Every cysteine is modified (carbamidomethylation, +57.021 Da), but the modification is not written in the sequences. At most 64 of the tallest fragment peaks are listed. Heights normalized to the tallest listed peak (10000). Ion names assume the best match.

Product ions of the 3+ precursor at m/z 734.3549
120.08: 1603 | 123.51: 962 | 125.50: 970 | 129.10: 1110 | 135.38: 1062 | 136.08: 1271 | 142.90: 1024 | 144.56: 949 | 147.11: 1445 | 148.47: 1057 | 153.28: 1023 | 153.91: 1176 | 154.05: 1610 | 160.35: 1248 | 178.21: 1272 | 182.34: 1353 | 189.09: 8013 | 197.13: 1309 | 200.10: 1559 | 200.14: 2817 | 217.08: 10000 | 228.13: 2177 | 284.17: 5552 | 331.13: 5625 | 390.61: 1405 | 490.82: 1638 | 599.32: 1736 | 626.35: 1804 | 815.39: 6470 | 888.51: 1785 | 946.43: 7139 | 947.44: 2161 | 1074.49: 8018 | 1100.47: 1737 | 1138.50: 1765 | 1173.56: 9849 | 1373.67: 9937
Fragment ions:
147.11 → y1
284.17 → y2
200.10 → y3^2
599.32 → y5
815.39 → y7
946.43 → y8
1074.49 → y9
1173.56 → y10
1373.67 → y12
217.08 → b2
331.13 → b3
129.10 → y1-H2O
189.09 → a2
200.14 → internal NL-CO
228.13 → internal NL
Proposed peptide: SENLNAAQSLVQMSESIDHK
Confidence: high
Elemental formula: C90H149N27O35S; Calculated monoisotopic mass: 2200.0430 Da; Precursor error: -0.1 ppm; Share of listed intensity explained: 73%; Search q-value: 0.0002; Source protein: Uncharacterized protein LOC113503390 (LOC113503390, A0A7E5WL96); Protein positions: 1059-1078; Species: Trichoplusia ni

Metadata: Organisms in this study: Spodoptera frugiperda and Trichoplusia ni. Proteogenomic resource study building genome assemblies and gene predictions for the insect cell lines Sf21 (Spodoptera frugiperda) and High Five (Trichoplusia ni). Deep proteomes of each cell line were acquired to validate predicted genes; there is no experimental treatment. Proteins were digested with trypsin. These are deconvoluted peaks, so an ion of higher charge, the precursor included, can appear at its 1+ m/z.